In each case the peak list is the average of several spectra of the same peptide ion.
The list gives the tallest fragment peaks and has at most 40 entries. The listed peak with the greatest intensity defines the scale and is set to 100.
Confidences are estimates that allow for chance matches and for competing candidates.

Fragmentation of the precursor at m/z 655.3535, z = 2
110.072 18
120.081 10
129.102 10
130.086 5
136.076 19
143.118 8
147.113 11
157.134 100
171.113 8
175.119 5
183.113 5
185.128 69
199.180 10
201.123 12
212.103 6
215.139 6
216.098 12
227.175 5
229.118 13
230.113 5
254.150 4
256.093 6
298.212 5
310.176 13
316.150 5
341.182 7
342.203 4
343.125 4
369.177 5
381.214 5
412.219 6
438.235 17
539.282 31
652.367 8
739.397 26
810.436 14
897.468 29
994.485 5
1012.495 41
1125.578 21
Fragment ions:
147.11  y1+
310.18  y2+
381.21  y3+
438.24  y4+
539.28  y5+
652.37  y6+
739.40  y7+
810.44  y8+
897.47  y9+
1012.50  y10+
1125.58  y11+
185.13  b2+
298.21  b3+
129.10  y1-H2O+
130.09  y1-NH3+
994.49  y10-H2O+
157.13  a2+
183.11  int. SI-H2O
199.18  int. LL-CO
201.12  int. SI
212.10  int. TGA-H2O
215.14  int. IT
227.18  int. LL
229.12  int. LD
230.11  int. TGA
316.15  int. LDS
342.20  int. LLD
136.08  Y immonium
ID: ALLDSASITGAYK [99%]
Molecular formula: C58H96N14O20
Calculated monoisotopic mass: 1308.6925 Da
Share of listed intensity explained: 85%
Backbone bonds with an ion: 11 of 12
Residues whose order the peaks leave open: A1-L2

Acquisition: The sample analysed here came from Escherichia coli. Fragmentation | HCD.